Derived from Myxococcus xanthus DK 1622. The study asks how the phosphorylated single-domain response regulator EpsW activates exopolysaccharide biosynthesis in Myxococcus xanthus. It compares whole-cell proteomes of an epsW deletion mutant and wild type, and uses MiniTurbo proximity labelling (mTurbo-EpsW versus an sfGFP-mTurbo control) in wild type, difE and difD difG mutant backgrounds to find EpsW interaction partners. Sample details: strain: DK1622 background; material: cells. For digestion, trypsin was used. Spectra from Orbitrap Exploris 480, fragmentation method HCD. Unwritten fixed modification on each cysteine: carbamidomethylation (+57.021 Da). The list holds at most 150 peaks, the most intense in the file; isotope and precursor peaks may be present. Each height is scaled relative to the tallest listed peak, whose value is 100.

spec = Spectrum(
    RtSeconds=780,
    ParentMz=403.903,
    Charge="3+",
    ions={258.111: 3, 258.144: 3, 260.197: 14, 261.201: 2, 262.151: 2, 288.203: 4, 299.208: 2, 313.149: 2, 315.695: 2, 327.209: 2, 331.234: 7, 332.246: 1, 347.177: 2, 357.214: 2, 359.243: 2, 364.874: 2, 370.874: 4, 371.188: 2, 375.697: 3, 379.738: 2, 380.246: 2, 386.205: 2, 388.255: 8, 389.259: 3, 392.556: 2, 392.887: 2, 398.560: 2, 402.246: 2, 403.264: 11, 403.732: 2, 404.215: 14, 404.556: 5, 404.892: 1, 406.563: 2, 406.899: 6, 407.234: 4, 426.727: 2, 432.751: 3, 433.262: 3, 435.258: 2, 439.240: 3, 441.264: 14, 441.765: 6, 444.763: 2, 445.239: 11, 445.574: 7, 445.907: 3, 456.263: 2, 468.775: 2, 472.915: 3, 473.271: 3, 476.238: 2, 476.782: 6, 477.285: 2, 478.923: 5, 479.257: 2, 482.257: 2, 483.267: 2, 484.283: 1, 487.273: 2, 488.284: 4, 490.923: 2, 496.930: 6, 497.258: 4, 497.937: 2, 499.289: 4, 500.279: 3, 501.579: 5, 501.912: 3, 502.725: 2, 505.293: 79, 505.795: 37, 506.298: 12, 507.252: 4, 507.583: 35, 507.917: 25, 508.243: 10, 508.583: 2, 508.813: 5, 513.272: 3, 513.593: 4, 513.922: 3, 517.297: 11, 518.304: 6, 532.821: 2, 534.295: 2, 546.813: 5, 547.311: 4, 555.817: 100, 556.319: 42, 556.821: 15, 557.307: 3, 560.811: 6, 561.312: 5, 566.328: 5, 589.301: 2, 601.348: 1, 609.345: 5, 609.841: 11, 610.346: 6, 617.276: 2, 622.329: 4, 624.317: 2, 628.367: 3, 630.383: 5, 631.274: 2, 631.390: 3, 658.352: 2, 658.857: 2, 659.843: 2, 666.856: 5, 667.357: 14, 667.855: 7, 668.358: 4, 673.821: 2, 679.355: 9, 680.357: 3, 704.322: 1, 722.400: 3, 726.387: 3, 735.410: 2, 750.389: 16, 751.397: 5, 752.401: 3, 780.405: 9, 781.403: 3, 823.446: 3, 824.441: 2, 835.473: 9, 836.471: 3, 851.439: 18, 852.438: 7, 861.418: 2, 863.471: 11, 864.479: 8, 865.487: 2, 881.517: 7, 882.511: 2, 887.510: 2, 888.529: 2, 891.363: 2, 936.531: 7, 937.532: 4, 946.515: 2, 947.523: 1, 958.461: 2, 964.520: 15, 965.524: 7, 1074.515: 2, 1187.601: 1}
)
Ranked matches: {"VTGAPRPAEALK": "firm, 99%"}
Elemental formula: C53H92N16O16 | Explained intensity: 39% | Cleavages seen: 7 of 11 | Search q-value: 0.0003 | Taxon: Myxococcus xanthus | Order not shown by the fragments: P5-R6, P7-E9, L11-K12
Annotated peaks: y2 at 260.197; y3 at 331.234; y6 at 628.367; y8 at 881.517; y8²⁺ at 441.264; y9²⁺ at 476.782; y10²⁺ at 505.293; y11²⁺ at 555.817; b3 at 258.144; y8-NH3²⁺ at 432.751; y11-H2O²⁺ at 546.813; int PRPAEA at 622.329; y2 isotope at 261.201; y8²⁺ isotope at 441.765; y9²⁺ isotope at 477.285; y10²⁺ isotope at 505.795; y10²⁺ 2nd isotope at 506.298; y11-H2O²⁺ isotope at 547.311; y11²⁺ isotope at 556.319; y11²⁺ 2nd isotope at 556.821